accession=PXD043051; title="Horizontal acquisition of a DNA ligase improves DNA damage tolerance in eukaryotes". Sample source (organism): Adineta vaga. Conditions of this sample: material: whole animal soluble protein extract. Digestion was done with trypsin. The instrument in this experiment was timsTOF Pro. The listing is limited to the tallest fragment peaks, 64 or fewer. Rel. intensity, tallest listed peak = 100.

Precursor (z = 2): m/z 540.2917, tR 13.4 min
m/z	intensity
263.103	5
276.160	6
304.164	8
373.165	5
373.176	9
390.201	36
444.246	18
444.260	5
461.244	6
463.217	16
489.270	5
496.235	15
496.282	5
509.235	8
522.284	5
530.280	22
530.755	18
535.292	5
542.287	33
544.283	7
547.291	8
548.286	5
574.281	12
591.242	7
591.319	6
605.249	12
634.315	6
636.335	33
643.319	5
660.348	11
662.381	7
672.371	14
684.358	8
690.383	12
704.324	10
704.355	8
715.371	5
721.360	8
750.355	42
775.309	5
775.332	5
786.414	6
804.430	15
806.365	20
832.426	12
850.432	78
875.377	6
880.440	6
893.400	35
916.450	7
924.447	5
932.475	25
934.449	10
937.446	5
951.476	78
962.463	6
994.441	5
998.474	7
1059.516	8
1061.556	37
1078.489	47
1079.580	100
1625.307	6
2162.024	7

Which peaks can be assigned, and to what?
  276.160 y2 +EK
  390.201 y3 +N
  489.270 y4 +V
  636.335 y5 +F
  850.432 y7 +VD
  951.476 y8 +T
  444.246 b4
  591.319 b5 +F
  690.383 b6 +V
  804.430 b7 +N
  373.176 y3-NH3
  832.426 y7-H2O
  934.449 y8-NH3
  574.281 b5-NH3
  672.371 b6-H2O
  786.414 b7-H2O
  916.450 b8-NH3
  1079.580 parent
  461.244 int VDFV

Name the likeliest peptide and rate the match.
KTVDFVNEK
Confidence: high, 99%
Competing matches: none